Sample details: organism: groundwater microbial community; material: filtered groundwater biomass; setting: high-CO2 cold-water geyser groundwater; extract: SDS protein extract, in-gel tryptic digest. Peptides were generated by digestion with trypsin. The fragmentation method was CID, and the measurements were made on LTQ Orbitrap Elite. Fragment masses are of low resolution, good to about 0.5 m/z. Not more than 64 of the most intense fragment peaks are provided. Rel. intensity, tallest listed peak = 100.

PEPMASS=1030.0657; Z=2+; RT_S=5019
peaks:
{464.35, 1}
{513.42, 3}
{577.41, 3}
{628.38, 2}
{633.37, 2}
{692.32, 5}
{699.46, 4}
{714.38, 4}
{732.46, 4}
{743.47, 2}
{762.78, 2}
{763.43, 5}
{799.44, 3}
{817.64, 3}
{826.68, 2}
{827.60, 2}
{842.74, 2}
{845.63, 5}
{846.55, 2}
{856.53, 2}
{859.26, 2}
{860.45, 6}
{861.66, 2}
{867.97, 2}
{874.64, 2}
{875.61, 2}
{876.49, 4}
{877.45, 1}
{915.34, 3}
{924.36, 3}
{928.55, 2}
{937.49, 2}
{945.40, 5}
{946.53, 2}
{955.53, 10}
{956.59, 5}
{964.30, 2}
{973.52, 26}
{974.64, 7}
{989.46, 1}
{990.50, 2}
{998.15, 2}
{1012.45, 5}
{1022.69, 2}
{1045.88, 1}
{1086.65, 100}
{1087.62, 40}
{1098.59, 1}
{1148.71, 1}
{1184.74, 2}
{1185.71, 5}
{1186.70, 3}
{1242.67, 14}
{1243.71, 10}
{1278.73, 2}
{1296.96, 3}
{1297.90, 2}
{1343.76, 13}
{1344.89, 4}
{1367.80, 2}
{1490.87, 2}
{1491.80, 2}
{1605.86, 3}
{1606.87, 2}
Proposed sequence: VILQDFTGVPLLADLAAM(+15.99)R
Conf.: toss-up
Next best: IVLQDFTGVPLLADLAAM(+15.99)R (toss-up)
More than one sequence is compatible with the scan.
Neutral mass: 2058.117 Da
Fragment ions (top candidate): 577.41 (y5) | 692.32 (y6) | 699.46 (b6-NH3) | 763.43 (y7) | 799.44 (b7-H2O) | 856.53 (b8-H2O) | 874.64 (b8) | 876.49 (y8) | 877.45 (y8 isotope) | 955.53 (b9-H2O) | 973.52 (b9) | 974.64 (b9 isotope) | 1086.65 (y10) | 1087.62 (y10 isotope) | 1185.71 (y11) | 1186.70 (y11 isotope) | 1242.67 (y12) | 1243.71 (y12 isotope) | 1278.73 (b12-H2O) | 1343.76 (y13) | 1344.89 (y13 isotope) | 1367.80 (b13) | 1490.87 (y14) | 1491.80 (y14 isotope) | 1605.86 (y15) | 1606.87 (y15 isotope)